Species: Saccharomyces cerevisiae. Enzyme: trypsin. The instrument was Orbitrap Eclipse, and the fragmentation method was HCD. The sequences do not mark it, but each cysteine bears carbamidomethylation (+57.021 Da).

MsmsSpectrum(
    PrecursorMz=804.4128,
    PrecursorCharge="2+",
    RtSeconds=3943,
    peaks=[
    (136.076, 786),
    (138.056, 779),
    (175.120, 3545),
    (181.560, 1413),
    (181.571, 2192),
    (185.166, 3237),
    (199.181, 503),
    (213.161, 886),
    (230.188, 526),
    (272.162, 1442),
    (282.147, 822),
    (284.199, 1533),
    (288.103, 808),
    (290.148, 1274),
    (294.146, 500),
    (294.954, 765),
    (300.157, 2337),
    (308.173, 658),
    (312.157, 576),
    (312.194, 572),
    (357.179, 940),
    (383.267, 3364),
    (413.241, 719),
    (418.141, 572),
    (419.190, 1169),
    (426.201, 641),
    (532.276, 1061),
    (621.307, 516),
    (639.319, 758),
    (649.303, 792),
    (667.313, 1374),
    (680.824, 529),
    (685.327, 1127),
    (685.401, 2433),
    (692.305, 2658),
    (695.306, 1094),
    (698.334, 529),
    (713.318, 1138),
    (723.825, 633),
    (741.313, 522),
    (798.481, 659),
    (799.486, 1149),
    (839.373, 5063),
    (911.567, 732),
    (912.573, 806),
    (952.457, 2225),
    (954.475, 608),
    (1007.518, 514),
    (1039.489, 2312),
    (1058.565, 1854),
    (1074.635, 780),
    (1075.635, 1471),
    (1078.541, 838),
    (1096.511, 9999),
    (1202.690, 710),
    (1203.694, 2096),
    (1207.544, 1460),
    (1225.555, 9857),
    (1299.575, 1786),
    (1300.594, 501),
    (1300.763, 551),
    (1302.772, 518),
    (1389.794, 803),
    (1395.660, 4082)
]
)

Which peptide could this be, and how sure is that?
1) VLK(ac)EGSIFCLEDR - almost certain

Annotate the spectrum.
175.120 is y1, 290.148 is y2, 419.190 is y3, 532.276 is y4, 692.305 is y5, 839.373 is y6, 952.457 is y7, 1039.489 is y8, 1096.511 is y9, 1225.555 is y10, 1395.660 is y11, 698.334 is y11^2+, 213.161 is b2, 383.267 is b3, 1207.544 is y10-H2O, 185.166 is a2, 272.162 is int(K(ac)E-CO), 282.147 is int(K(ac)E-H2O), 284.199 is int(LK(ac)), 300.157 is int(K(ac)E), 357.179 is int(K(ac)EG), 413.241 is int(LK(ac)E)
Probably mixed in: AM(ox)SVQYLLPNSVIR, charge 2, m/z 803.94; its peaks: 685.401 is y6, 798.481 is y7, 911.567 is y8, 1074.635 is y9, 1202.690 is y10